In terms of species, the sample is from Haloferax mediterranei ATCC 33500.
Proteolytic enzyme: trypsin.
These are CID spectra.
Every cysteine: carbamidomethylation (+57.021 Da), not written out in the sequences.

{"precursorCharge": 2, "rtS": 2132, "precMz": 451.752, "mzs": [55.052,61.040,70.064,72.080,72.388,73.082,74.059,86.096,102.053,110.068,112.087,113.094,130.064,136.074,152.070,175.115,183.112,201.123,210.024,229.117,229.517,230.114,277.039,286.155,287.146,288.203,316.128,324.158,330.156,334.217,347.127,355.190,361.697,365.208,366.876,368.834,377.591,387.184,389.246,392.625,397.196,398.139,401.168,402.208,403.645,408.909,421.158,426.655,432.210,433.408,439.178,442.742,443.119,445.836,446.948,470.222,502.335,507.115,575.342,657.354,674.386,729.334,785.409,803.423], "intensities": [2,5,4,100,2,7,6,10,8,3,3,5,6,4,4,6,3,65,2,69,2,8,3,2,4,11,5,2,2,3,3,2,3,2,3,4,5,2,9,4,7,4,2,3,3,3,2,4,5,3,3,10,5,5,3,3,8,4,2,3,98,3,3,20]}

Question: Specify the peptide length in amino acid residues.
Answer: It has 8 residues.

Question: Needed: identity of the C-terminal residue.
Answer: R = arginine.

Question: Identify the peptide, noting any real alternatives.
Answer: VEGDLTLR
Match confidence: 0.99

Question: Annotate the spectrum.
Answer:
y2 288.203
y3 389.246
y4 502.335
y6 674.386
y7 803.423
b2 229.117
b4 401.168
y6-NH3 657.354
y7-H2O 785.409
a2 201.123
parent-H2O++ 442.742
int GDLT 387.184
imm(V) 72.080
imm(T) 74.059
imm(L/I) 86.096
imm(E) 102.053
imm(R-NH3) 112.087
imm(V) isotope 73.082